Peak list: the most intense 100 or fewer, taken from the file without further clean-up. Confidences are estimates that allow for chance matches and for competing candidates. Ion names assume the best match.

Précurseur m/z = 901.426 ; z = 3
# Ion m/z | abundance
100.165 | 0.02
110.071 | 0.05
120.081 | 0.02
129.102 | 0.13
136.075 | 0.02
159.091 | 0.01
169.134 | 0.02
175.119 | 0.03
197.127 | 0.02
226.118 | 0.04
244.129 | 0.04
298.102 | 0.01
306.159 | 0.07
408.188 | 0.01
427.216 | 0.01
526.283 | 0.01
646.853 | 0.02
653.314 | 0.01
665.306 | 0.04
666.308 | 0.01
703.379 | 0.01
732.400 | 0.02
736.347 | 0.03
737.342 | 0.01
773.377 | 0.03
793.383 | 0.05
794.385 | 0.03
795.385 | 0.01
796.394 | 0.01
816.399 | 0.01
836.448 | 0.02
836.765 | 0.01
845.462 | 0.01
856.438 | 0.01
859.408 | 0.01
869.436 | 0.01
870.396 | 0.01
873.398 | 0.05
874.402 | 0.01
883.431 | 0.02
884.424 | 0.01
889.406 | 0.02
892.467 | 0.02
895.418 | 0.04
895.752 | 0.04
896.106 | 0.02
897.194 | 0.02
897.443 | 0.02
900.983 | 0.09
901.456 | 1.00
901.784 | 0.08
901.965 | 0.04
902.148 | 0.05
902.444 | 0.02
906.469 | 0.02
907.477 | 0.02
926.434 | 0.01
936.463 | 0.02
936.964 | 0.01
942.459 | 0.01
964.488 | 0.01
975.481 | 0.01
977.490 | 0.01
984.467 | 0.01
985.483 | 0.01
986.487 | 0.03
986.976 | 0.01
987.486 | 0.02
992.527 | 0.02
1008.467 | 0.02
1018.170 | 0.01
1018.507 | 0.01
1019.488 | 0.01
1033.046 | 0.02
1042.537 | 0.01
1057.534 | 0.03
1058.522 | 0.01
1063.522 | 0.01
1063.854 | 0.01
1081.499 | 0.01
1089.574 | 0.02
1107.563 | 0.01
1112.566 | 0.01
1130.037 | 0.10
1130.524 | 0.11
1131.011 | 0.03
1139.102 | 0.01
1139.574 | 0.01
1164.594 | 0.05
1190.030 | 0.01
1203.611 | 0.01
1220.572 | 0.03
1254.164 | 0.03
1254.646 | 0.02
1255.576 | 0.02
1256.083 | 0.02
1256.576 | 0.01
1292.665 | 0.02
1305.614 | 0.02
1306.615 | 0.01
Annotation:
ion	m/z
immonium H	110.071
immonium F	120.081
immonium Y	136.075
y1	175.119
b3-H2O	298.102
y2	306.159
y5	665.306
y5 13C	666.308
y6	736.347
y7	873.398
y7 13C	874.402
precursor-H2O³⁺	895.418
precursor-H2O³⁺ 13C	895.752
y15²⁺	926.434
b8	964.488
y8	986.487
y8 13C	987.486
b17²⁺	1019.488
y9	1057.534
y17²⁺	1081.499
y18²⁺	1130.037
b20-H2O²⁺	1190.030
y10	1220.572
b21-H2O²⁺	1255.576
b21-H2O²⁺ 13C	1256.083
b21-H2O²⁺ 13C2	1256.576
First choice: EADKPFYLYMSHYAIHAPFDMR
P(correct): 0.99
Alternative assignments: none in contention
Chemical formula: C126H176N30O33S2
Calculated mass: 2701.2458 Da
Explained intensity: 22%
Organism: Akkermansia muciniphila
Order taken from the database: E1-K4, F6-Y7, Y9-H12, P18-D20

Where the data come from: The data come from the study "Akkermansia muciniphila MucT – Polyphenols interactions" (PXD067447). Species: Akkermansia muciniphila ATCC BAA-835. Digestion of the proteins employed trypsin. Precursors were fragmented using HCD; instrument: Orbitrap Exploris 480.